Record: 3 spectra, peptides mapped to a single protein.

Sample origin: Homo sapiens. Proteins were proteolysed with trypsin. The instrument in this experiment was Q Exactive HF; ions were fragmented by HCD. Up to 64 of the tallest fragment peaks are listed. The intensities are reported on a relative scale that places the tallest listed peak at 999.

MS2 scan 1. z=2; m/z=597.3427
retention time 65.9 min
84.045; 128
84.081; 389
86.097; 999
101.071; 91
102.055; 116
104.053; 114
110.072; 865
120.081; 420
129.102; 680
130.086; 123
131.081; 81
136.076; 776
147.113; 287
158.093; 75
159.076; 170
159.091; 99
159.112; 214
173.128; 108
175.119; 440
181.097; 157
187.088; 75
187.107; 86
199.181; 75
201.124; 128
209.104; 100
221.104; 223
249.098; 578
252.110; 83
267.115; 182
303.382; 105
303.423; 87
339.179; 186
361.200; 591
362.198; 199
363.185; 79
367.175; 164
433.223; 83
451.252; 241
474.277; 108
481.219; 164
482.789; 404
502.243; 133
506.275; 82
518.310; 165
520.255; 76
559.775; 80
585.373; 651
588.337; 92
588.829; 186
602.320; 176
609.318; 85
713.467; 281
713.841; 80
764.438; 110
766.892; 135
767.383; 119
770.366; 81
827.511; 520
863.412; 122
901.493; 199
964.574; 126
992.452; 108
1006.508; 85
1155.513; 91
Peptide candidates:
* SAAHNKPSLIR | 99%
Explained peaks:
84.081 → K-NH3 immonium
86.097 → L/I immonium
110.072 → H immonium
131.081 → a2
158.093 → y1-NH3
159.076 → b2
175.119 → y1
339.179 → a4
367.175 → b4
474.277 → y8-NH3++
481.219 → b5
482.789 → y8++
518.310 → y9++
585.373 → y5
588.337 → prec-H2O++
588.829 → prec-NH3++
609.318 → b6
713.467 → y6
827.511 → y7
964.574 → y8

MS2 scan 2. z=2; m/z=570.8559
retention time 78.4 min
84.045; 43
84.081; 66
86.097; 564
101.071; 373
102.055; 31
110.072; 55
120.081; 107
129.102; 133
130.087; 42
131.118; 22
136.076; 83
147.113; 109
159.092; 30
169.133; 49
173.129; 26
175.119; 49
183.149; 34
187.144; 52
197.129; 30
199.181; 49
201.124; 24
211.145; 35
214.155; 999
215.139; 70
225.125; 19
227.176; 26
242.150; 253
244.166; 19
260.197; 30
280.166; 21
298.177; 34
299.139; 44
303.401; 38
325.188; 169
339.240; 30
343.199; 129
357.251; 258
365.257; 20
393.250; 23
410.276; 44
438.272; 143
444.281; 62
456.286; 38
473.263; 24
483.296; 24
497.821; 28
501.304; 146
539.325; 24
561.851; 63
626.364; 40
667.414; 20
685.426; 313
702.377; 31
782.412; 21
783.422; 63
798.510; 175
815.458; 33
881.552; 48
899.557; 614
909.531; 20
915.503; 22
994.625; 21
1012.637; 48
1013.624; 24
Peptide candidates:
* (cam)-ALTLIAGSPLK | 85%
Explained peaks:
84.081 → K-NH3 immonium
86.097 → L/I immonium
101.071 → a1
129.102 → y1-H2O
130.087 → y1-NH3
147.113 → y1
183.149 → int. PL-CO
187.144 → int. LT-CO
197.129 → int. LT-H2O
199.181 → int. LI-CO
211.145 → int. PL
214.155 → a2
215.139 → int. LT
227.176 → int. LI
242.150 → b2
260.197 → y2
280.166 → int. SPL-H2O
298.177 → int. SPL
325.188 → b3-H2O
339.240 → y3-H2O
343.199 → b3
357.251 → y3
438.272 → b4-H2O
444.281 → y4
456.286 → b4
483.296 → y5-H2O
497.821 → y10-H2O++
501.304 → y5
561.851 → prec-H2O++
667.414 → y7-H2O
685.426 → y7
798.510 → y8
881.552 → y9-H2O
899.557 → y9
994.625 → y10-H2O
1012.637 → y10

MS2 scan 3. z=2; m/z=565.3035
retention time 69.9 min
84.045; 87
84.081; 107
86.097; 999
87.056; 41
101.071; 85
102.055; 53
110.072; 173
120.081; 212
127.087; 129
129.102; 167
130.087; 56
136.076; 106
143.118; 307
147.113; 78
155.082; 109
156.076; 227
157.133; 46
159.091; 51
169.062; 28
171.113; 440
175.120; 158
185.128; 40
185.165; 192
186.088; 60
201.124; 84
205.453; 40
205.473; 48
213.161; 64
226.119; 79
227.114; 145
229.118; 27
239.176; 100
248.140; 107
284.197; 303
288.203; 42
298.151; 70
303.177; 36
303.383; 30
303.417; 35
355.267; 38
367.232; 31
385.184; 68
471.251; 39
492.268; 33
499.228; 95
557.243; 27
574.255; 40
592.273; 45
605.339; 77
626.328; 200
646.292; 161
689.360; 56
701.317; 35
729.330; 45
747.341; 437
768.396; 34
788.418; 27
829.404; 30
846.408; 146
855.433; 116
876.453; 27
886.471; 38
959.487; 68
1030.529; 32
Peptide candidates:
* VALVTFNSAAH | 99%
Explained peaks:
86.097 → L/I immonium
87.056 → N immonium
110.072 → H immonium
120.081 → F immonium
143.118 → a2
156.076 → y1
157.133 → int. AL-CO
171.113 → b2
185.128 → int. AL
185.165 → int. LV-CO
201.124 → int. VT
213.161 → int. LV
227.114 → y2
284.197 → b3
298.151 → y3
385.184 → y4
471.251 → y9-H2O++
499.228 → y5
646.292 → y6
729.330 → y7-H2O
747.341 → y7
846.408 → y8
886.471 → b9-NH3
959.487 → y9
1030.529 → y10

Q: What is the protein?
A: Cullin-associated NEDD8-dissociated protein 1 (CAND1, Q86VP6).

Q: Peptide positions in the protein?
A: ALTLIAGSPLK (631-641), VALVTFNSAAH (1025-1035), SAAHNKPSLIR (1032-1042).

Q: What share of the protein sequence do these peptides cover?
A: 29 of 1230 amino acid residues (2%).